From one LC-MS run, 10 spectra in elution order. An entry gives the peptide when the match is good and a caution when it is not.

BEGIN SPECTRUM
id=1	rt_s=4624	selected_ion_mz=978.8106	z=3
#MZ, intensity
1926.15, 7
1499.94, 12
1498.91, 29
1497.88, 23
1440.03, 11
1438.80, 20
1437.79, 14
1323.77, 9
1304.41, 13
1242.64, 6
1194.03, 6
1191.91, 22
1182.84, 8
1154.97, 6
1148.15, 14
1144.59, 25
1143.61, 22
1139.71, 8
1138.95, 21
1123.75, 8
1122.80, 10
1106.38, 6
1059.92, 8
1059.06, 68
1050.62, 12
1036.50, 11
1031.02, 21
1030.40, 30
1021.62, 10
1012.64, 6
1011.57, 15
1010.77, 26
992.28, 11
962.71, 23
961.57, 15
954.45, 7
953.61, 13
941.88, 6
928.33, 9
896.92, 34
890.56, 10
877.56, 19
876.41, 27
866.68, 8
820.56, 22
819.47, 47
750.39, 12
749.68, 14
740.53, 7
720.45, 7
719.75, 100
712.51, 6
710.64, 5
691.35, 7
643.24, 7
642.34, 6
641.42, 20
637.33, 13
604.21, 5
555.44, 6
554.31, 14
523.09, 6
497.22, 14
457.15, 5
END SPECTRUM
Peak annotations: 497.22 (y5); 554.31 (y6 +G); 641.42 (y7 +S); 712.51 (y8 +A); 953.61 (y11 +PSG); 1010.77 (y12 +G); 1437.79 (y16); 719.75 (y16++); 1030.40 (y23++); 1122.80 (y25++ +QG); 691.35 (b5); 819.47 (b6 +Q); 876.41 (b7 +G); 1143.61 (b10 +PP[Oxidation]G); 1497.88 (b14); 749.68 (b14++); 1031.02 (b20-H2O++); 555.44 (y6 13C); 642.34 (y7 13C); 820.56 (b6 13C); 877.56 (b7 13C); 954.45 (y11 13C)
Peptide: [TMT6plex]-GFSGLQGPP[Oxidation]GPP[Oxidation]GSP[Oxidation]GEQGPSGASGPAGPR, outside chance
Observed mass: 2933.410 Da

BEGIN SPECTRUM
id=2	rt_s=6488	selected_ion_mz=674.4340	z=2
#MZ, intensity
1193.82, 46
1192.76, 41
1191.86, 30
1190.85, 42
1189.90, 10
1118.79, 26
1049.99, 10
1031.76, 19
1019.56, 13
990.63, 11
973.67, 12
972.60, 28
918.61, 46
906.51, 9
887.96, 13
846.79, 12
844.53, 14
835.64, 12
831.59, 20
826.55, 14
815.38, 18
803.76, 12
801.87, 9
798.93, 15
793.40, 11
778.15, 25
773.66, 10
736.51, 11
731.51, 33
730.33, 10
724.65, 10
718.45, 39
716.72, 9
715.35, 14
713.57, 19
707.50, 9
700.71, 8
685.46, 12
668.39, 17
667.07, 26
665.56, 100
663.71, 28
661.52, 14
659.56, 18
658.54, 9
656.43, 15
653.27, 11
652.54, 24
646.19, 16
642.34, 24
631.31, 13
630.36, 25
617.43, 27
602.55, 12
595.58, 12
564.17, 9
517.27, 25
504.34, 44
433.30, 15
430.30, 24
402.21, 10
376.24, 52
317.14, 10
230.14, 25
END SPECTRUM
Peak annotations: 376.24 (y1 +K[TMT6plex]); 504.34 (y2 +Q); 617.43 (y3 +L); 718.45 (y4 +T); 831.59 (y5 +L); 918.61 (y6 +S); 1031.76 (y7 +L); 317.14 (b1 +[TMT6plex]-S); 430.30 (b2 +L); 517.27 (b3 +S); 630.36 (b4 +L); 731.51 (b5 +T); 844.53 (b6 +L); 972.60 (b7 +Q); 826.55 (b6-H2O); 402.21 (a2); 665.56 (prec-H2O++); 631.31 (b4 13C); 973.67 (b7 13C)
Peptide: [TMT6plex]-SLSLTLQK[TMT6plex], secure
Modifications: a TMT 6/10/11-plex tag on the N-terminus and a TMT 6/10/11-plex tag on K8
Calculated monoisotopic mass: 1346.8539 Da
Observed mass: 1346.853 Da

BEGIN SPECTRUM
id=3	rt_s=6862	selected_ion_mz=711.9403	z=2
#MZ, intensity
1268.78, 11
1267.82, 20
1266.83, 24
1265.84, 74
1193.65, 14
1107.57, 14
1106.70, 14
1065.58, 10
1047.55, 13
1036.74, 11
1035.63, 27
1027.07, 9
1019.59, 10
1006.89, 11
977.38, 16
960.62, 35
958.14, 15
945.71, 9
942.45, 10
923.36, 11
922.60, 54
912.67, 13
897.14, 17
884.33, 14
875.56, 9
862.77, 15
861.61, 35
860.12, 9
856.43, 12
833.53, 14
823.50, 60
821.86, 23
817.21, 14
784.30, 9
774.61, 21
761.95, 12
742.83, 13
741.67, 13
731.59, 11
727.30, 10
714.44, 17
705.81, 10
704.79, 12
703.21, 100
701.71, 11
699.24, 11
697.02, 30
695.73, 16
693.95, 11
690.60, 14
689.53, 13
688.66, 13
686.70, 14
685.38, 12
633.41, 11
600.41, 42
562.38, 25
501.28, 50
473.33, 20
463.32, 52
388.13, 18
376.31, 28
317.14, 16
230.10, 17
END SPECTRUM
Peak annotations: 376.31 (y1 +K[TMT6plex]); 463.32 (y2 +S); 562.38 (y3 +V); 823.50 (y5 +NF); 922.60 (y6 +V); 1035.63 (y7 +I); 1106.70 (y8 +A); 317.14 (b1 +[TMT6plex]-S); 388.13 (b2 +A); 501.28 (b3 +I); 600.41 (b4 +V); 714.44 (b5 +N); 861.61 (b6 +F); 960.62 (b7 +V); 1047.55 (b8 +S); 473.33 (a3); 833.53 (a6); 1019.59 (a8); 703.21 (prec-H2O++); 862.77 (b6 13C); 1036.74 (y7 13C)
Peptide: [TMT6plex]-SAIVNFVSK[TMT6plex], secure
Modifications: a TMT 6/10/11-plex tag on the N-terminus and a TMT 6/10/11-plex tag on K9
Calculated monoisotopic mass: 1421.8648 Da
Observed mass: 1421.866 Da

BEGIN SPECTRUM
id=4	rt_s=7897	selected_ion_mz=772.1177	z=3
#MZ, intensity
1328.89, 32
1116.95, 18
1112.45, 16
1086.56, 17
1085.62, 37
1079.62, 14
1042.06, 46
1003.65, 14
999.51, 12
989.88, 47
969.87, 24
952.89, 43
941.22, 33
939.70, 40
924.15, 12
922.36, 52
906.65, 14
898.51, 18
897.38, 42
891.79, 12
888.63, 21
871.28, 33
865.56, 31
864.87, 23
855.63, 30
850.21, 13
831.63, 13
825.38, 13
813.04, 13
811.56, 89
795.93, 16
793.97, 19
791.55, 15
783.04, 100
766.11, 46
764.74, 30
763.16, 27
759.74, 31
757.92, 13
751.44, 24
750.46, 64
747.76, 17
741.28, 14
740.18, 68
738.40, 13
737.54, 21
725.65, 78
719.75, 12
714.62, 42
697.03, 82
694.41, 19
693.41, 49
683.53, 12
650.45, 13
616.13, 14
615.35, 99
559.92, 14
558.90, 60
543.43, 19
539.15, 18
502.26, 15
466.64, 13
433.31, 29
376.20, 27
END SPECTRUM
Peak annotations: 376.20 (y1 +K[TMT6plex]); 539.15 (y2 +Y); 693.41 (y4 +PG); 750.46 (y5 +G); 865.56 (y6 +N[Deamidated]); 433.31 (y6++); 922.36 (y7 +G); 1085.62 (y8 +Y); 543.43 (y8++); 864.87 (y14++); 831.63 (b3 +[TMT6plex]-K[TMT6plex]PF); 1003.65 (b5 +TA); 502.26 (b5++); 558.90 (b6++ +I); 615.35 (b7++ +L); 697.03 (b8++ +Y); 725.65 (b9++ +G); 783.04 (b10++ +N[Deamidated]); 811.56 (b11++ +G); 888.63 (b13++ +PG); 855.63 (y14-H2O++); 766.11 (prec-H2O+++); 694.41 (y4 13C); 751.44 (y5 13C); 1086.56 (y8 13C)
Peptide: [TMT6plex]-K[TMT6plex]PFTAILYGN[Deamidated]GPGYK[TMT6plex], secure
Modifications: a TMT 6/10/11-plex tag on the N-terminus, a TMT 6/10/11-plex tag on K1, deamidation on N10 and a TMT 6/10/11-plex tag on K15
Calculated monoisotopic mass: 2313.3341 Da
Observed mass: 2313.331 Da

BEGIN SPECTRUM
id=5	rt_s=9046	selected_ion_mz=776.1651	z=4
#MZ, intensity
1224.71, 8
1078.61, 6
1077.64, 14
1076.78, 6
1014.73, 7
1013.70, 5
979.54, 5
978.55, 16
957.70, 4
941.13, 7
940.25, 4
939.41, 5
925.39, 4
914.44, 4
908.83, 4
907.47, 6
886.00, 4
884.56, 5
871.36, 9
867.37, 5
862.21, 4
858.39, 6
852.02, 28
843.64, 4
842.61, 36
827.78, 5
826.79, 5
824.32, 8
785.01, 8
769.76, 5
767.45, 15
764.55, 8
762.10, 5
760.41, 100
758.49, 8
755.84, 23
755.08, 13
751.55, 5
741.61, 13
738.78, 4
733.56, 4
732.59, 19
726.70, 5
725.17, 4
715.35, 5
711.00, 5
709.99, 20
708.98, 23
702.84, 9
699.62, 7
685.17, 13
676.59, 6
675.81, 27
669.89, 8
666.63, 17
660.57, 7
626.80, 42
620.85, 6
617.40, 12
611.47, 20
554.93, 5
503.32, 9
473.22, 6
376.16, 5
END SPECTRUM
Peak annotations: 503.32 (y5); 907.47 (y8 +QM[Oxidation]E); 978.55 (y9 +A); 1077.64 (y10 +V); 1224.71 (y11 +F); 767.45 (y14++ +N[Deamidated]GH); 941.13 (y17++ +FLS); 755.84 (y21+++); 611.47 (b10++); 685.17 (b11++ +F); 741.61 (b12++ +L); 785.01 (b13++ +S); 842.61 (b14++ +N[Deamidated]); 871.36 (b15++ +G); 626.80 (b16+++ +H); 708.98 (b18+++ +FV); 732.59 (b19+++ or b12-H2O++); 979.54 (y9 13C); 1078.61 (y10 13C)
Peptide: [TMT6plex]-LRPGSPSLALFLSN[Deamidated]GHFVAQM[Oxidation]EGLGTR, secure
Modifications: a TMT 6/10/11-plex tag on the N-terminus, deamidation on N14 and oxidation on M21
Calculated monoisotopic mass: 3100.6331 Da
Observed mass: 3100.631 Da

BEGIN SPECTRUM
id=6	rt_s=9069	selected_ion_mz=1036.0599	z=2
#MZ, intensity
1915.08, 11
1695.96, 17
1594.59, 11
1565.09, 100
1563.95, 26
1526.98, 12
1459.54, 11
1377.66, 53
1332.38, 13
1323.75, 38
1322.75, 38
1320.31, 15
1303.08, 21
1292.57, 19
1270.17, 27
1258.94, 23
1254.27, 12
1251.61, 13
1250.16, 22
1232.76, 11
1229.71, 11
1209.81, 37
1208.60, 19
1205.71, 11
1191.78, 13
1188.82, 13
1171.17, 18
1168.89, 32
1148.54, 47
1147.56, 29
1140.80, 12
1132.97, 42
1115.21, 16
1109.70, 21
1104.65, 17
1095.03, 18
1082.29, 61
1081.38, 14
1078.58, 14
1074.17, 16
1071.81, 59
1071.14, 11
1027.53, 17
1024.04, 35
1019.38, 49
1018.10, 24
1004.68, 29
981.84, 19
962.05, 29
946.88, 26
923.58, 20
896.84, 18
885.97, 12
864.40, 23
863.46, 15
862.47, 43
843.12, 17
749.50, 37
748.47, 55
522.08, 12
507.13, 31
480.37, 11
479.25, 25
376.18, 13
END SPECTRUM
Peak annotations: 376.18 (y1 +K[TMT6plex]); 748.47 (y4 +PQF); 862.47 (y5 +N); 1147.56 (y7 +WV); 1563.95 (y11); 507.13 (b2 +[TMT6plex]-NY); 923.58 (b6); 1109.70 (b7 +W); 1208.60 (b8 +V); 1322.75 (b9 +N); 479.25 (a2); 863.46 (y5 13C); 1323.75 (b9 13C)
Peptide: [TMT6plex]-NYPATFWVNPQFK[TMT6plex] with an M+1 precursor, uncertain; else [TMT6plex]-NYPATFWVN[Deamidated]PQFK[TMT6plex], outside chance; else [TMT6plex]-NYPATFWVNPQ[Deamidated]FK[TMT6plex], outside chance
Observed mass: 2070.105 Da (M+1 peak)

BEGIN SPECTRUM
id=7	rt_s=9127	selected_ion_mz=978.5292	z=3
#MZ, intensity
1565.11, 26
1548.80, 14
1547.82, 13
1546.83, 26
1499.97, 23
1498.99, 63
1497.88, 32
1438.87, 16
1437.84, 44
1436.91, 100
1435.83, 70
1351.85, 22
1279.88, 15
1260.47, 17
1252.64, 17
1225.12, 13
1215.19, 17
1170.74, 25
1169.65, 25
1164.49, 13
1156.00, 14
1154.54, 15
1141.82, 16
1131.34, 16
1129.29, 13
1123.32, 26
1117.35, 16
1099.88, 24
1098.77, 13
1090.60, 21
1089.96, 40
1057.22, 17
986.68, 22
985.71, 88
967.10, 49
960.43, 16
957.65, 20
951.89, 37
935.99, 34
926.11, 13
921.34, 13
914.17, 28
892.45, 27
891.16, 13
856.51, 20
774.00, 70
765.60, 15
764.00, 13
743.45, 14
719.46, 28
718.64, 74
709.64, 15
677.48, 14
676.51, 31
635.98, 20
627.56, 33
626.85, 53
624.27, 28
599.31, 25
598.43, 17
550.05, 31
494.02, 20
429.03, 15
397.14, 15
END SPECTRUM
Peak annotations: 624.27 (y3 +FTK[TMT6plex]); 892.45 (y5 +HM); 1435.83 (y10); 718.64 (y10++); 743.45 (b5); 856.51 (b6 +I); 985.71 (b7 +E); 1098.77 (b8 +L); 550.05 (b8++); 1169.65 (b9 +A); 1497.88 (b12 +TVQ); 1089.96 (b18++); 1252.64 (b10-H2O); 676.51 (b11-H2O++); 986.68 (b7 13C)
Peptide: [TMT6plex]-LNATNIELATVQPGQNFHMFTK[TMT6plex] with an M+1 precursor, favoured; else [TMT6plex]-LNATNIELATVQPGQN[Deamidated]FHMFTK[TMT6plex], outside chance; else [TMT6plex]-LNATNIELATVQ[Deamidated]PGQNFHMFTK[TMT6plex], outside chance
Observed mass: 2932.566 Da (M+1 peak)

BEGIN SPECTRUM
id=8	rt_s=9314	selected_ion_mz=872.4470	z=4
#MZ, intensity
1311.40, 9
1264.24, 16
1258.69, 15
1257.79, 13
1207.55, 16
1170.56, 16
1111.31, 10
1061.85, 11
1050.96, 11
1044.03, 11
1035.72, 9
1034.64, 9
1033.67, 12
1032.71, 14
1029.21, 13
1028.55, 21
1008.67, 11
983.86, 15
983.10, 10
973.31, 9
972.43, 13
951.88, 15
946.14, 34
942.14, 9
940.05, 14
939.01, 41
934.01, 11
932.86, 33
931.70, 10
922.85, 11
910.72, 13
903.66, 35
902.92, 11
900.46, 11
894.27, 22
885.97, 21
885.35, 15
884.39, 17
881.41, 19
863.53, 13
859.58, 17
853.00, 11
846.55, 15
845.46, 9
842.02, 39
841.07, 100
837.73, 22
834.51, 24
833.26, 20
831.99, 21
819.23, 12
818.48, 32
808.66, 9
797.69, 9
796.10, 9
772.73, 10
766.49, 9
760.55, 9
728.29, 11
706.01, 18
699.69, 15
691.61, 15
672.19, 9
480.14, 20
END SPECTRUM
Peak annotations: 833.26 (y7); 1170.56 (y10 +HTV); 1257.79 (y11 +S); 902.92 (y16++); 480.14 (b6++); 841.07 (b12++); 939.01 (b14++ +PV); 818.48 (b19+++)
Peptide: [TMT6plex]-SC[Carbamidomethyl]RPNDVTC[Carbamidomethyl]VFDPVHTISHTVISLPTFR with an M+2 precursor, probable
Modifications: a TMT 6/10/11-plex tag on the N-terminus, carbamidomethylation on C2 and carbamidomethylation on C9
Calculated monoisotopic mass: 3483.7594 Da
Observed mass: 3485.759 Da (M+2 peak)

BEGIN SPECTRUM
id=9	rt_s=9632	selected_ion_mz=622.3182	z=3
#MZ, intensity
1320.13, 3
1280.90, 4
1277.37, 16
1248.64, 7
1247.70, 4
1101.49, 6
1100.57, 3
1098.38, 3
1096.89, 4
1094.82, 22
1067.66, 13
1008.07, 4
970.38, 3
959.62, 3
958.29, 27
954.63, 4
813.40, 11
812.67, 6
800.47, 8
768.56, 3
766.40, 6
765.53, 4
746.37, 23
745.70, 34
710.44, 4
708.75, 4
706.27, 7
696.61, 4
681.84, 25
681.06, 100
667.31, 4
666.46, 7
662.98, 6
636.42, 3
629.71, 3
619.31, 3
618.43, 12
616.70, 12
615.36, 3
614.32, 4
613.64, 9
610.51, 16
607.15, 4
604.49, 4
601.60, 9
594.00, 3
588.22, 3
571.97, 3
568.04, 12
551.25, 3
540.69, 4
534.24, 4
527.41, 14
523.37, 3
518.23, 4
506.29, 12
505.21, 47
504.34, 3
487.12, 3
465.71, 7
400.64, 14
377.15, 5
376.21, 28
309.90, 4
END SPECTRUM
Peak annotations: 376.21 (y1 +K[TMT6plex]); 505.21 (y2 +E); 618.43 (y3 +I); 765.53 (y4 +F); 527.41 (y6++ +C[Carbamidomethyl]Q); 1100.57 (b8); 1247.70 (b9 +F); 681.06 (b10++ +I); 745.70 (b11++ +E); 534.24 (b4-H2O); 616.70 (prec-H2O+++); 377.15 (y1 13C); 506.29 (y2 13C); 619.31 (y3 13C)
Peptide: HMWPFIC[Carbamidomethyl]QFIEK[TMT6plex], secure
Modifications: carbamidomethylation on C7 and a TMT 6/10/11-plex tag on K12
Calculated monoisotopic mass: 1863.9367 Da
Observed mass: 1863.933 Da

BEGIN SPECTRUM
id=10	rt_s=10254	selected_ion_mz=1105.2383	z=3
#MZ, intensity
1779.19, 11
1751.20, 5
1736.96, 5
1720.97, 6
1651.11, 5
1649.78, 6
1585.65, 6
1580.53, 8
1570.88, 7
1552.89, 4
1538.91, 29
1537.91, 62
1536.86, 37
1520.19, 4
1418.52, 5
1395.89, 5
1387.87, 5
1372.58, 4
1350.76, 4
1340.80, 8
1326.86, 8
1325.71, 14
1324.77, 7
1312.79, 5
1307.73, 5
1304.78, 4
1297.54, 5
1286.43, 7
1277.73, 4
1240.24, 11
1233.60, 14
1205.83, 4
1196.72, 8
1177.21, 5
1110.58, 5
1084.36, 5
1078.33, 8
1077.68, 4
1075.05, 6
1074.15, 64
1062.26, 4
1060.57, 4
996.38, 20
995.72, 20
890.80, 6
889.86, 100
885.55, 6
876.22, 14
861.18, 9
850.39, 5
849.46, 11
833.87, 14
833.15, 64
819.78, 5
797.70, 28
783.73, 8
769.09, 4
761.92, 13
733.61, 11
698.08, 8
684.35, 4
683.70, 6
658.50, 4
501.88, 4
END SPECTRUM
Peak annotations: 849.46 (y6); 1196.72 (y9 +SFL); 1324.77 (y10 +Q); 1536.86 (y12 +PD); 769.09 (y12++); 1649.78 (y13 +L); 1720.97 (y14 +A); 861.18 (y14++); 996.38 (y18++); 698.08 (b13++); 761.92 (b15++ +AG); 797.70 (b16++ +A); 833.15 (b17++ +A); 889.86 (b18++ +L); 995.72 (b20++ +PD); 1233.60 (b24++); 1307.73 (y10-NH3); 733.61 (b4 or b14++); 850.39 (y6 13C)
Peptide: [TMT6plex]-SYRPGPGAGPGPAAGAALPDQSFLWNVFQR, probable
Modifications: a TMT 6/10/11-plex tag on the N-terminus
Calculated monoisotopic mass: 3312.6995 Da
Observed mass: 3312.693 Da

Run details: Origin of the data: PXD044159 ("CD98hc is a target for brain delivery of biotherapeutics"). The sample was taken from Homo sapiens. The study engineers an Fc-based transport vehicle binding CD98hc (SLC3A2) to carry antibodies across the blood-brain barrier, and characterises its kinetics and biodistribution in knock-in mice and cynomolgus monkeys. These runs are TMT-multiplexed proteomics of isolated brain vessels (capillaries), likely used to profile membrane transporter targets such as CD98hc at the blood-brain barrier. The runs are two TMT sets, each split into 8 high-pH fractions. The protease used was trypsin. Note that the data were acquired on Orbitrap Fusion with CID fragmentation. The fragment scans are low resolution (about ±0.5 m/z).